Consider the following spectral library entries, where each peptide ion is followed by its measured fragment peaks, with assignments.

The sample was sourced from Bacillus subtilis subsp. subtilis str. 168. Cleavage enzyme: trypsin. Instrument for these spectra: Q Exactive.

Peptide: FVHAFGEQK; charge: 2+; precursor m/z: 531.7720
101.071/7 Imm-Q
110.072/64 Imm-H
120.081/44 Imm-F
129.103/49 y1-18
130.087/17 y1-17
136.076/6
138.092/6
147.113/23 y1
151.964/2
153.317/2
173.129/8
179.518/2
181.108/6 HA-28 internal
185.165/14
192.070/3
201.125/3
209.103/26 HA internal
212.034/4
212.057/4
213.161/15
219.150/32 a2
224.041/7
224.142/2
237.135/6 VH internal
240.134/8
244.102/2
246.009/2
257.161/13 y2-18
258.144/22 y2-17
275.172/12 y2
292.979/5
304.953/3
315.132/4 GEQ internal
333.689/5
347.989/2
356.173/3 HAF internal
366.192/5 b3-18
372.708/6
384.203/24 b3
400.194/7 y7-17^2+
425.751/5
455.241/5 b4
458.239/5 y8^2+
461.237/6 y4
503.760/3
514.244/3
542.237/14
608.304/23 y5
666.373/3
679.345/29 y6
737.407/10
816.401/100 y7
850.494/8
851.486/4
949.397/3
ID confidence: almost certain

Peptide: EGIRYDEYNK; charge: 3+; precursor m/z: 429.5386
102.056/9 a1
110.072/6
112.088/6 Imm-R-17
114.030/2
118.420/2
119.050/2
128.082/2
129.103/39 y1-18
130.087/13 y1-17
136.076/63 Imm-Y
147.113/18 y1
149.045/9
166.050/4
167.056/21
175.120/9
183.077/12
185.104/10
185.165/14
196.755/2
197.129/4
200.103/20
204.134/4
209.093/2
210.149/18
213.160/4
215.141/2
225.042/3
225.124/2
226.119/8
244.130/5 y2-17
244.167/2
254.151/8
260.197/5
261.155/12 y2
279.099/5
286.151/2
303.178/3
313.189/3
317.222/2
318.652/2
341.020/8
359.029/100
410.254/2
416.263/4
418.268/3
424.219/5 y3
435.198/7 RYD internal
438.247/35 b4-18
544.322/7
553.263/4 y4
573.316/2
601.308/2 b5-18
617.377/2
647.339/8
657.404/29
716.336/6 b6-18
760.418/3
831.350/2 y6
ID confidence: almost certain